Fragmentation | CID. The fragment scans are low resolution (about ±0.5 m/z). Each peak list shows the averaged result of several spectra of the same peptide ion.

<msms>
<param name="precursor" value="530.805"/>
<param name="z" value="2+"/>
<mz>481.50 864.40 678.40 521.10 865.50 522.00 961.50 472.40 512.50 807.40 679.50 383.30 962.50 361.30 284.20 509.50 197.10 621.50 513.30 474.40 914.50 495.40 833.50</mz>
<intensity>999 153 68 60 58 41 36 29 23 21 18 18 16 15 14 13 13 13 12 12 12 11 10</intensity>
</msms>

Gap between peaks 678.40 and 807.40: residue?
Subtraction gives 129.00, which matches the residue mass of glutamate (E) (129.04).

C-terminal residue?
K, that is, lysine.

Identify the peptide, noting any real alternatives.
VPGEGFITIK (confidence 99%)

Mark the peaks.
361.30 is y3, 474.40 is y4, 678.40 is y6, 807.40 is y7, 864.40 is y8, 961.50 is y9, 481.50 is y9++, 914.50 is b9, 472.40 is y9-H2O++, 679.50 is y6 iso1, 865.50 is y8 iso1, 962.50 is y9 iso1

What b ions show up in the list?
b9.

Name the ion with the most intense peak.
Ion y9++ is the peak at m/z 481.50: the last 9 residues (PGEGFITIK), charge 2+.

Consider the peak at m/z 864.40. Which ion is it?
Ion: y8. m/z: 864.40. Corresponds to the last 8 residues (GEGFITIK), charge 1+.

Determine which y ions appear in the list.
y3, y4, y6, y7, y8 and y9.